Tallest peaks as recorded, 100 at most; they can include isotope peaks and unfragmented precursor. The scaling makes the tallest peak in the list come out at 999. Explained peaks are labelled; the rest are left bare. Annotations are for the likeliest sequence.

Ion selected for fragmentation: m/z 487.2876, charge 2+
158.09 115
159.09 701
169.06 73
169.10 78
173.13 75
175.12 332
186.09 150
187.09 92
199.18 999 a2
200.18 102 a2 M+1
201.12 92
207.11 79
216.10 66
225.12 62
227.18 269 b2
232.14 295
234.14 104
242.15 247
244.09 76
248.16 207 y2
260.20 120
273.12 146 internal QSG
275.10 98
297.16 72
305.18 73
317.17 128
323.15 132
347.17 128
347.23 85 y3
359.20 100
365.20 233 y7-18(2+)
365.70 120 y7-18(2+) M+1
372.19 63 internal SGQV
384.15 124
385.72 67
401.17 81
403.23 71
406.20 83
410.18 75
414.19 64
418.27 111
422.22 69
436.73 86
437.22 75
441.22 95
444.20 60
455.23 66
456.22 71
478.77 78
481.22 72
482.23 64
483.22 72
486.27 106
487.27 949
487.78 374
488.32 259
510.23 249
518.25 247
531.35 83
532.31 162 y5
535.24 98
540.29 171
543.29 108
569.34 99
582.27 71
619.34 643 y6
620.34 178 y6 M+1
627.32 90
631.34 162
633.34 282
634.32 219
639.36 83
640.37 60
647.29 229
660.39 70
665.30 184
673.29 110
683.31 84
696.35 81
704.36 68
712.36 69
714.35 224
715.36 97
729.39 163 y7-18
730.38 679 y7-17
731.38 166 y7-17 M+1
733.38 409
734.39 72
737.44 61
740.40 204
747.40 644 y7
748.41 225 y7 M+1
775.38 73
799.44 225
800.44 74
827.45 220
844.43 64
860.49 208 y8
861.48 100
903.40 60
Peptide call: LLQSGQVTK (confidence 99%)
PTMs: none
Monoisotopic mass: 972.5604 Da
Mass error: +0.3 ppm
Explained intensity: 32%
Bond coverage: 6 of 8
Neutral mass: 972.561 Da

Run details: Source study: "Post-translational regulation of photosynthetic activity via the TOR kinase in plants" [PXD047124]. organism=Nicotiana benthamiana. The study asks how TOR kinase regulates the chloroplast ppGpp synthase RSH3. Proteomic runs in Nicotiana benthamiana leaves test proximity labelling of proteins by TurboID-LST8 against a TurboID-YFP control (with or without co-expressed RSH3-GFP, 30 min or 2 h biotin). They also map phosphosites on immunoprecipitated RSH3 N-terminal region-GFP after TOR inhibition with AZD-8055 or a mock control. Protease for the digest: trypsin. How were the spectra acquired? On Q Exactive, using HCD.